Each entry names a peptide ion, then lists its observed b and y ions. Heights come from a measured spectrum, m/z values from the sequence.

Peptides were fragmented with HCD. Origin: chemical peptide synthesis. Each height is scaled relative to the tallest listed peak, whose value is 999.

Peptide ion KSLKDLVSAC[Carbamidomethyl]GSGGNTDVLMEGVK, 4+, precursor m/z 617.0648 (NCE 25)
[147.1128, 212] y1; [303.2027, 50] y3; [338.6885, 118] y6^2+; [387.2095, 46] b11^3+
[388.2227, 79] y7^2+; [392.7500, 54] b7^2+; [432.2453, 143] y4; [496.2601, 57] y9^2+
[525.9313, 197] b16^3+; [553.2816, 75] y10^2+; [563.2858, 598] y5; [564.2737, 245] b17^3+
[597.2965, 126] b18^3+; [610.3030, 65] y12^2+; [623.8267, 84] b12^2+; [652.3373, 103] b13^2+
[676.3698, 999] y6; [680.8481, 281] b14^2+; [713.0137, 59] y21^3+; [737.8696, 467] b15^2+
[775.4382, 407] y7; [788.3934, 122] b16^2+; [845.9069, 697] b17^2+; [890.4652, 295] y8
[895.4411, 222] b18^2+

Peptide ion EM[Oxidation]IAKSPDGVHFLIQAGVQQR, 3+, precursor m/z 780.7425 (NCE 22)
[175.1190, 150] y1; [277.0853, 284] b2; [303.1775, 95] y2; [390.1693, 196] b3
[431.2361, 253] y3; [461.2065, 151] b4; [530.3045, 132] y4; [587.3260, 780] y5
[589.3014, 116] b5; [591.2846, 721] b11^2+; [648.8622, 457] y11^2+; [658.3631, 609] y6
[664.8188, 706] b12^2+; [676.3334, 183] b6; [721.3608, 942] b13^2+; [726.9072, 899] y13^2+
[777.9029, 968] b14^2+; [786.4217, 999] y7; [832.9470, 335] y15^2+; [841.9322, 536] b15^2+
[876.4630, 480] y16^2+; [877.4507, 875] b16^2+; [888.4131, 458] b8; [899.5057, 689] y8
[905.9614, 167] b17^2+; [940.5105, 276] y17^2+; [955.4957, 204] b18^2+; [976.0291, 356] y18^2+
[1012.5898, 494] y9; [1019.5250, 65] b19^2+; [1032.5710, 226] y19^2+; [1044.5031, 148] b10
[1083.5542, 57] b20^2+; [1159.6582, 407] y10

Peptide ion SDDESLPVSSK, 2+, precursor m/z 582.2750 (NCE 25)
[147.1128, 76] y1; [203.0663, 383] b2; [234.1448, 90] y2; [318.0932, 373] b3
[321.1768, 215] y3; [420.2453, 43] y4; [447.1358, 231] b4; [481.2455, 77] y9^2+
[517.2980, 999] y5; [534.1678, 78] b5; [630.3821, 267] y6; [647.2519, 111] b6
[717.4141, 728] y7; [846.4567, 185] y8; [961.4836, 353] y9

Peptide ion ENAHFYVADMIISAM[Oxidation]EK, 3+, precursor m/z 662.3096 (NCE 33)
[147.1128, 99] y1; [244.0928, 31] b2; [276.1554, 77] y2; [315.1299, 9] b3
[347.6756, 31] y6^2+; [381.6639, 18] b6^2+; [423.1908, 137] y3; [431.1981, 26] b7^2+
[452.1888, 121] b4; [466.7167, 17] b8^2+; [494.2279, 227] y4; [524.2302, 152] b9^2+
[581.2599, 910] y5; [589.7504, 22] b10^2+; [599.2573, 209] b5; [694.3440, 999] y6
[762.3206, 215] b6; [807.4280, 233] y7; [861.3890, 220] b7; [919.9080, 16] b16^2+
[932.4261, 86] b8; [938.4686, 43] y8; [1047.4530, 694] b9; [1053.4955, 30] y9
[1124.5326, 19] y10; [1178.4935, 353] b10; [1291.5776, 63] b11

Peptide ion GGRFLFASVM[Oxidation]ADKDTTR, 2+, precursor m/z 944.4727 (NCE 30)
[175.1190, 239] y1; [271.1513, 201] b3; [276.1666, 38] y2; [377.2143, 829] y3
[418.2197, 39] b4; [492.2412, 78] y4; [531.3038, 29] b5; [620.3362, 999] y5
[678.3722, 38] b6; [735.3632, 41] y6; [749.4093, 29] b7; [756.3692, 37] b14^2+
[806.4003, 39] y7; [857.4169, 31] b16^2+; [887.4512, 32] y15^2+; [1268.6093, 282] b12
[1357.6416, 40] y12; [1511.7311, 115] b14; [1617.7941, 31] y14

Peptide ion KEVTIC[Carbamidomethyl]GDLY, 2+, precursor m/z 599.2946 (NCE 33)
[182.0812, 803] y1; [258.1448, 80] b2; [286.1761, 11] b5^2+; [295.1652, 171] y2
[357.2133, 183] b3; [366.1915, 20] b6^2+; [452.2157, 13] b8^2+; [458.2609, 134] b4
[571.3450, 424] b5; [627.2443, 41] y5; [731.3756, 97] b6; [788.3971, 56] b7
[903.4241, 999] b8; [1016.5081, 217] b9

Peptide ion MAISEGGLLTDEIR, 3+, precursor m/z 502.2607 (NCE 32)
[175.1190, 173] y1; [203.0849, 999] b2; [288.2030, 331] y2; [316.1689, 125] b3
[317.1638, 22] y5^2+; [373.7058, 9] y6^2+; [403.2010, 31] b4; [417.2456, 311] y3
[532.2725, 239] y4; [589.2650, 20] b6; [633.3203, 488] y5; [646.2865, 87] b7
[746.4043, 293] y6; [759.3705, 38] b8; [859.4883, 38] y7; [916.5098, 58] y8
[973.5313, 148] y9; [1102.5739, 28] y10; [1189.6060, 52] y11